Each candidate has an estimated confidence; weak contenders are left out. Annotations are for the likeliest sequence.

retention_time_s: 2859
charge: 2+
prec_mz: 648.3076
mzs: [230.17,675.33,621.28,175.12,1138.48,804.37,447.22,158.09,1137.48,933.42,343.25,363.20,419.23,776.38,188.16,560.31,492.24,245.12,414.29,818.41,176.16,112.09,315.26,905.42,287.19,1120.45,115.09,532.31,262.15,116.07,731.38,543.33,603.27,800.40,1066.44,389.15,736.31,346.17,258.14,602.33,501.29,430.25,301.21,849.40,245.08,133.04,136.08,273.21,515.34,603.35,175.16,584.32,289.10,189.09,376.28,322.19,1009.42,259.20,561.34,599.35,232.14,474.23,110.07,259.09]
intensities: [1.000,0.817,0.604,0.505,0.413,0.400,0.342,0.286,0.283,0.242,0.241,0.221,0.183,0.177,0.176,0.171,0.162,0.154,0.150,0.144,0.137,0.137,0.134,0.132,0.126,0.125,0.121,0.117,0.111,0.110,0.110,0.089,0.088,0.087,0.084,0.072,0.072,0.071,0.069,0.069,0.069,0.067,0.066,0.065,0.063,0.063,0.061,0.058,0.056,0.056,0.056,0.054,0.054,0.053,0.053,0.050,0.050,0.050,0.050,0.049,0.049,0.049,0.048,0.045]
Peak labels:
- 175.12: y1 +R
- 262.15: y2 +S
- 363.20: y3 +T
- 492.24: y4 +E
- 621.28: y5 +E
- 736.31: y6 +D
- 849.40: y7 +L
- 1009.42: y8 +C(+57.02)
- 287.19: b1 +(+229.16)-G
- 447.22: b2 +C(+57.02)
- 560.31: b3 +L
- 675.33: b4 +D
- 804.37: b5 +E
- 933.42: b6 +E
- 158.09: y1-NH3
- 245.12: y2-NH3
- 346.17: y3-NH3
- 474.23: y4-H2O
- 603.27: y5-H2O
- 259.20: a1
- 419.23: a2
- 532.31: a3
- 776.38: a5
- 905.42: a6
- 189.09: int. TS
- 245.08: int. DE
- 259.09: int. EE
- 389.15: int. C(+57.02)LD
- 112.09: imm R-NH3
- 133.04: imm C(cam)
- 230.17: whole tag
Possible sequences:
  (+229.16)-GC(+57.02)LDEETSR (prob. 0.99)
Modifications: a TMT 6/10/11-plex tag on the N-terminus and carbamidomethylation on C2; Formula: C48[13C]4H87N14[15N]O21S; Monoisotopic mass: 1294.6026 Da; Mass error: -1.5 ppm; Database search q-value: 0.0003; Protein match: Plectin (PLEC, Q15149); Location: 3298-3306; Taxon: Homo sapiens; Observed mass: 1294.601 Da

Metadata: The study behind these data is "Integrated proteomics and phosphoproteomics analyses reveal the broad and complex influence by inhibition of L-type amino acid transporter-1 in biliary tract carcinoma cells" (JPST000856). Sample origin: Homo sapiens. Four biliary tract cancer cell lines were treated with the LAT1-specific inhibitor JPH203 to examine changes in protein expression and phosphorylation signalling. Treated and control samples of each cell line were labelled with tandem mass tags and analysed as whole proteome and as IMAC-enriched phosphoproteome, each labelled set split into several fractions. Sample conditions: strain: KKU-100; material: biliary tract cancer cells; extract: whole proteome. Digestion enzyme: trypsin. The instrument was Q Exactive.